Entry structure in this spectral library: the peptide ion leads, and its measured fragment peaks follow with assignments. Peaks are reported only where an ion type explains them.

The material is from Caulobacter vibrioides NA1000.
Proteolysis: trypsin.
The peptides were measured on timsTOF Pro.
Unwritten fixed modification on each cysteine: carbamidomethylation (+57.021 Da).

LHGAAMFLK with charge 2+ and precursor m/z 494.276
223.154: 4% "a2" | 251.151: 22% "b2" | 308.171: 10% "b3" | 331.145: 7% "int GAAM" | 337.160: 12% "int HGAA" | 407.268: 13% "y3" |
581.284: 20% "b6" | 609.343: 5% "y5" | 680.375: 4% "y6" | 700.360: 13% "a7" | 728.355: 24% "b7" | 737.401: 100% "y7" |
874.459: 72% "y8" | 987.542: 58% "prec"
Confidence: 0.99

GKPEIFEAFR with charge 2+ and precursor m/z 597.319
393.222: 2% "y3" | 412.221: 3% "b4" | 669.334: 9% "y5" | 782.420: 16% "y6" | 911.461: 12% "y7" | 1008.515: 100% "y8" |
1193.628: 21% "prec"
Confidence: 0.99

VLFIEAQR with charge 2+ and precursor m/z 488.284
213.160: 5% "b2" | 286.150: 3% "y2-NH3" | 329.144: 2% "int EAQ" | 357.186: 2% "y3-NH3" | 360.230: 3% "b3" | 374.214: 12% "y3" |
382.212: 2% "y6++" | 503.257: 43% "y4" | 599.317: 3% "y5-NH3" | 616.338: 72% "y5" | 746.380: 9% "y6-NH3" | 763.412: 100% "y6" |
859.459: 2% "y7-NH3" | 876.500: 12% "y7"
Confidence: 0.99

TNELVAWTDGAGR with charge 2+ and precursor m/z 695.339
328.116: 7% "b3-NH3" | 345.139: 56% "b3" | 357.176: 7% "int NEL" | 360.201: 14% "y4" | 440.212: 9% "b4-H2O" | 441.198: 16% "b4-NH3" |
456.245: 5% "int NELV" | 458.222: 50% "b4" | 475.228: 16% "y5" | 529.297: 9% "a5" | 539.274: 14% "b5-H2O" | 557.292: 32% "b5" |
576.272: 37% "y6" | 600.330: 3% "a6" | 628.331: 17% "b6" | 686.833: 4% "prec-NH3++" | 762.353: 63% "y7" | 797.389: 3% "b7-NH3" |
814.417: 4% "b7" | 833.389: 100% "y8" | 932.456: 53% "y9" | 1045.544: 17% "y10" | 1174.581: 3% "y11" | 1389.679: 13% "prec"
Confidence: 0.99

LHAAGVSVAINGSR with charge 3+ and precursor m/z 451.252
209.103: 5% "int HA" | 251.152: 4% "b2" | 319.169: 4% "y3" | 322.187: 12% "b3" | 393.226: 5% "b4" | 416.189: 7% "y4-NH3" |
433.216: 77% "y4" | 521.315: 5% "a6" | 529.267: 7% "y5-NH3" | 546.297: 42% "y5" | 549.313: 25% "b6" | 600.310: 5% "y6-NH3" |
617.333: 100% "y6" | 636.347: 18% "b7" | 716.404: 21% "y7" | 735.416: 14% "b8" | 788.442: 8% "b9-H2O"
Confidence: 0.99